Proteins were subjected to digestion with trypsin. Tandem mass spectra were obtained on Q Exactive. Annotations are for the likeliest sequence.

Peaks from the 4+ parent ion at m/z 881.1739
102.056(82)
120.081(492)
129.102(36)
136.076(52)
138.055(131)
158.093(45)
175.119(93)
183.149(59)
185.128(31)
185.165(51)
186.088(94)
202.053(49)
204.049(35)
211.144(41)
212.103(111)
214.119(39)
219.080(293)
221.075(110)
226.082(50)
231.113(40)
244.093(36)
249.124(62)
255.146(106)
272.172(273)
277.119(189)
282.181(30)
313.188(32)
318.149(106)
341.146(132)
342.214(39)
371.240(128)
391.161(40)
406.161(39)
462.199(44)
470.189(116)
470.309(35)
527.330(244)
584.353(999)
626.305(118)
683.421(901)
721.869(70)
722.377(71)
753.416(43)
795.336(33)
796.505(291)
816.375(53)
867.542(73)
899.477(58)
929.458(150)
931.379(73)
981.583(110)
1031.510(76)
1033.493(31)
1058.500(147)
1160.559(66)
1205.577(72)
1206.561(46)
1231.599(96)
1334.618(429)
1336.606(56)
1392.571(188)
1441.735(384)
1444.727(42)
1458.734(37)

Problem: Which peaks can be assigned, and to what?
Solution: 102.056 -> E immonium; 120.081 -> F immonium; 158.093 -> a2; 175.119 -> y1; 185.128 -> int. AI; 186.088 -> b2; 212.103 -> int. PN; 214.119 -> int. VGG; 226.082 -> int. NE-H2O; 244.093 -> int. NE; 249.124 -> int. EF-CO; 255.146 -> y2-NH3; 272.172 -> y2; 277.119 -> int. EF; 313.188 -> int. VGGV; 341.146 -> int. EPN; 342.214 -> y7^2; 371.240 -> y3; 391.161 -> int. FEN; 406.161 -> int. EFE; 462.199 -> int. FENA; 470.189 -> int. EPNE; 470.309 -> y4; 527.330 -> y5; 584.353 -> y6; 626.305 -> b6; 683.421 -> y7; 796.505 -> y8; 816.375 -> b7; 867.542 -> y9; 929.458 -> b8; 981.583 -> y10; 1058.500 -> b9; 1205.577 -> b10; 1334.618 -> b11

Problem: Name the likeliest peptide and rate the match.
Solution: GQFGHVW(kyn)IEFEPNEEGAGFEFENAIVGGVVPR (0.90)

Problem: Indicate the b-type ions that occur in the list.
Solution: b2, b6, b7, b8, b9, b10 and b11.